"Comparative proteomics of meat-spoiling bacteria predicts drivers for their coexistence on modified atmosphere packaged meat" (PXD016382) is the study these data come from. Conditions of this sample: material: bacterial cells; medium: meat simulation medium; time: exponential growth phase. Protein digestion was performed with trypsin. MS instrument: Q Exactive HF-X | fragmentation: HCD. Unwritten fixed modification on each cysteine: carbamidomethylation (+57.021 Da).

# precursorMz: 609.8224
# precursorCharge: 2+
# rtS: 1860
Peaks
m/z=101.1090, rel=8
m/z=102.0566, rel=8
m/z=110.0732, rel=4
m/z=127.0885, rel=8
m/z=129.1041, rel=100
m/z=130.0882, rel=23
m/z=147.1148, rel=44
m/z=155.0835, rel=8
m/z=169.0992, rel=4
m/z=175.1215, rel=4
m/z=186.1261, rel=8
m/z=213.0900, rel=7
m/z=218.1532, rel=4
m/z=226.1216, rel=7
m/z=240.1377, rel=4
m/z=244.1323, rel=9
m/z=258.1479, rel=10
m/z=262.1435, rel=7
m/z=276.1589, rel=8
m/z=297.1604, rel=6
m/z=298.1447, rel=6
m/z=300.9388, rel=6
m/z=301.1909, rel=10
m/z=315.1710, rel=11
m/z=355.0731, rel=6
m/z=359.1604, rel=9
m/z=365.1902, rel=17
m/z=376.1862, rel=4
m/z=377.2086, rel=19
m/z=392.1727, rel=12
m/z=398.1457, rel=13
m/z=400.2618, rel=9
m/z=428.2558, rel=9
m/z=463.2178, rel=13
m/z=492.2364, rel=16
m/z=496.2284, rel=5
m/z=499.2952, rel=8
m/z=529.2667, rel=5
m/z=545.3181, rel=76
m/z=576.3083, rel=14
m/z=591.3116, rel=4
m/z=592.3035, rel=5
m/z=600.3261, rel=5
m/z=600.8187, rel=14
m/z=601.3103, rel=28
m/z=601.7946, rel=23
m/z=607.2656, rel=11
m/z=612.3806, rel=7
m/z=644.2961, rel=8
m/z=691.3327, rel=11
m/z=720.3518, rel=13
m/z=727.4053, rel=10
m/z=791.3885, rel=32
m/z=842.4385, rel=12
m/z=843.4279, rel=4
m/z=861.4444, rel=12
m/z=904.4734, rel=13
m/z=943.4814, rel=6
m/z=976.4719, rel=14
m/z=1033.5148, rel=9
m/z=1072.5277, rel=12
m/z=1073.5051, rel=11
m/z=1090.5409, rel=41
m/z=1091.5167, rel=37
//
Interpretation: KGEIALDDTEK, 0.99
PTMs: none; Calculated monoisotopic mass: 1217.6139 Da; Precursor mass error: +13.4 ppm; Bond coverage: 10 of 10; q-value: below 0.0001; Measured neutral mass: 1217.630 Da
Fragment annotation:
| m/z | ion |
|---|---|
| 129.1041 | y1-H2O |
| 147.1148 | y1 |
| 1090.5409 | y10 |
| 791.3885 | y7 |
| 601.3103 | precursor-NH3^2 |
| 130.0882 | y1-NH3 |
| 377.2086 | y3 |
| 492.2364 | y4 |
| 600.8187 | precursor-H2O^2 |
| 720.3518 | y6 |
| 904.4734 | y8 |
| 842.4385 | b8 |
| 1072.5277 | b10 |
| 607.2656 | y5 |
| 315.1710 | b3 |
| 1073.5051 | y10-NH3 |
| 727.4053 | b7 |
| 258.1479 | y2-H2O |
| 428.2558 | b4 |
| 1033.5148 | y9 |
| 400.2618 | a4 |
| 276.1589 | y2 |
| 102.0566 | imm. E |
| 186.1261 | b2 |
| 499.2952 | b5 |
| 101.1090 | a1 |
| 612.3806 | b6 |
| 298.1447 | b3-NH3 |
| 297.1604 | b3-H2O |
| 943.4814 | b9 |
| 169.0992 | b2-NH3 |